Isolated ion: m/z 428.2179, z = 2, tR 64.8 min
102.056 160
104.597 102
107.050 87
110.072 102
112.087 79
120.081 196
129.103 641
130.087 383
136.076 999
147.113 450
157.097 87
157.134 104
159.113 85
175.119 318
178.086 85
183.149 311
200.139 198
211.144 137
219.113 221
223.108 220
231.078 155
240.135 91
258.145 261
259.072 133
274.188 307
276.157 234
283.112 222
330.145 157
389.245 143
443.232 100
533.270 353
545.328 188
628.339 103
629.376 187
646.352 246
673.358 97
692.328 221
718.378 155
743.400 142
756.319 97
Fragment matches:
| m/z | ion |
|---|---|
| 147.113 | y1 |
| 276.157 | y2 |
| 389.245 | y3 |
| 545.328 | y5 |
| 129.103 | y1-H2O |
| 130.087 | y1-NH3 |
| 258.145 | y2-H2O |
| 283.112 | a2 |
| 102.056 | E immonium |
| 136.076 | Y immonium |
Best match: M[Oxidation]YGVLEK (confident)
Monoisotopic mass: 854.4208 Da | Matched intensity: 43% | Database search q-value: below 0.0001 | From protein: Small ribosomal subunit protein uS4 (rpsD, P0A4C6) | Precursor neutral mass: 854.421 Da | Order not fixed by the main ion series: M1-Y2, G3-V4

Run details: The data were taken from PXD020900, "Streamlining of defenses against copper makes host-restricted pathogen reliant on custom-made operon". The specimen is from Bordetella bronchiseptica. The study examines how Bordetella species cope with copper excess. Bacteria grown in Stainer-Scholte medium with or without 2 mM CuSO4 were analysed by shotgun proteomics of soluble and insoluble fractions to find copper-induced proteins. The sample: material: cells; medium: Stainer-Scholte medium. Proteins were proteolysed with trypsin. The instrument in this experiment was Q Exactive.